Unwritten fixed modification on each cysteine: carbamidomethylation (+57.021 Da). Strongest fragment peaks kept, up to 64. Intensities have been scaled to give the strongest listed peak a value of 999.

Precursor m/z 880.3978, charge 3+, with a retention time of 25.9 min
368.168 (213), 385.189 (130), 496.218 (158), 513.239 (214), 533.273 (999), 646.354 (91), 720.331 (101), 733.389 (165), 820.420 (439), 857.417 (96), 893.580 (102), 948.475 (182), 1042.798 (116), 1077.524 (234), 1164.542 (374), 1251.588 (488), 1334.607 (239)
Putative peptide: QQQQPQQEM[Oxidation]VM[Oxidation]SSEQSSLPSSSR (90%)
PTMs: oxidation on M9 and oxidation on M11
Elemental formula: C103H171N33O44S2
Mass error: +4.4 ppm
Cleavages seen: 10 of 22
Measured neutral mass: 2638.172 Da
Fragment matches: b3 at 385.189, b4-NH3 at 496.218, b4 at 513.239, y5 at 533.273, y6 at 646.354, b6-H2O at 720.331, y7 at 733.389, y8 at 820.420, y9 at 948.475, y10 at 1077.524, y11 at 1164.542, y12 at 1251.588

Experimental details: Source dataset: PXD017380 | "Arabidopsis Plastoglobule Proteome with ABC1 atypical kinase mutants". The sample was taken from Arabidopsis thaliana. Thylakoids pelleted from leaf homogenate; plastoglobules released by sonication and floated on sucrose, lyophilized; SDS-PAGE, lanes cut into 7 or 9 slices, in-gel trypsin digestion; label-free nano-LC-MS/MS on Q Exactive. Sample details: strain: Col-0; time: 2.5 weeks growth; medium: soil, 16 hour photoperiod. The sample was digested using trypsin. Instrument used: Q Exactive.